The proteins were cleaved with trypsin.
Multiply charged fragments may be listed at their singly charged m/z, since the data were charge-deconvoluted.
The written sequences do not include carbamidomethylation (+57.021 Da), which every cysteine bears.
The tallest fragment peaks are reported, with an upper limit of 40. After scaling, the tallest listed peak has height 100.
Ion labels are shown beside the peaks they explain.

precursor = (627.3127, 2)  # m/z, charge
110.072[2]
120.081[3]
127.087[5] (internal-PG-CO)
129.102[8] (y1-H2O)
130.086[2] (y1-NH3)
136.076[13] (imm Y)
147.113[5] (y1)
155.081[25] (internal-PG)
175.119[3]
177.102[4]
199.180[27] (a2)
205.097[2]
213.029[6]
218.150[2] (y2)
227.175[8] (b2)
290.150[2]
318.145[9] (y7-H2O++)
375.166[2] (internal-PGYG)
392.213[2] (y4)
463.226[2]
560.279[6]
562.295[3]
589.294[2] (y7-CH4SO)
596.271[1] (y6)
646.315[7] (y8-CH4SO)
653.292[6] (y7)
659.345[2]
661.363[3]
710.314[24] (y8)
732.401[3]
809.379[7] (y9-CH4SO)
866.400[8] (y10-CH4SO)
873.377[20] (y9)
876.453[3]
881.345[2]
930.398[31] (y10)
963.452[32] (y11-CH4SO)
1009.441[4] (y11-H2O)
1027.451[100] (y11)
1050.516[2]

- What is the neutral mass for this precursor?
  M = (m/z − 1.00728) × 2 = 1252.611 Da.

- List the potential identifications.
  IIPGYGGGM[Oxidation]SSAK
Assignment confidence: 99%

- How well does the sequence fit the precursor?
  The error is -1.1 ppm relative to the theoretical m/z of 627.3134.